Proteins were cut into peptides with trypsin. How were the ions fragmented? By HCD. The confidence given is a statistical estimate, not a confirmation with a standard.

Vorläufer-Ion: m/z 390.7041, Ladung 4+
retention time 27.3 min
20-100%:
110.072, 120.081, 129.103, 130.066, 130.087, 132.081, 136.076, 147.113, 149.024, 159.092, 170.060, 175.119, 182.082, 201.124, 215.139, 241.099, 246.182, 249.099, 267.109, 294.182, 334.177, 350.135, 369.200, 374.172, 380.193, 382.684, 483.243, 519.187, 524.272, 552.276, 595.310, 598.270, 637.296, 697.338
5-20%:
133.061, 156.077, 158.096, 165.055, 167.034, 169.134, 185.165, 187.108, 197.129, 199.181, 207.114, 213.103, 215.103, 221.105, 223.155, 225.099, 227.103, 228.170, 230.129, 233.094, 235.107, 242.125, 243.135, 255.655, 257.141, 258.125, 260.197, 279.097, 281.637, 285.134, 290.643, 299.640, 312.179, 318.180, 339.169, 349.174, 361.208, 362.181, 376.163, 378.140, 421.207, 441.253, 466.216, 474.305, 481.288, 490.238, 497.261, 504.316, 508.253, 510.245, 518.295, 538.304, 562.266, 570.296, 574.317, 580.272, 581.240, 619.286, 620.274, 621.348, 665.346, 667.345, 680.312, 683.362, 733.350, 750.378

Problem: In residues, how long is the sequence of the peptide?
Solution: 13 amino acid residues.

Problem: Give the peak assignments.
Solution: 175.119 (y1), 312.179 (y2), 369.200 (y3), 483.243 (y4), 242.125 (y4++), 598.270 (y5), 299.640 (y5++), 697.338 (y6), 349.174 (y6++), 243.135 (b2), 380.193 (b3), 750.378 (b6), 466.216 (y4-NH3), 581.240 (y5-NH3), 680.312 (y6-NH3), 362.181 (b3-H2O), 733.350 (b6-NH3), 215.139 (a2), 508.253 (internal EHIQ), 110.072 (imm(H))

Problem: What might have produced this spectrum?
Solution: LEHIQELVDNGHR
P(correct): 99%

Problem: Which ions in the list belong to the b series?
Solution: b2, b3 and b6.

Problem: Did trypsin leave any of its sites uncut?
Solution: Missed cleavages: none.

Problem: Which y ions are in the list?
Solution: y1, y2, y3, y4, y5 and y6.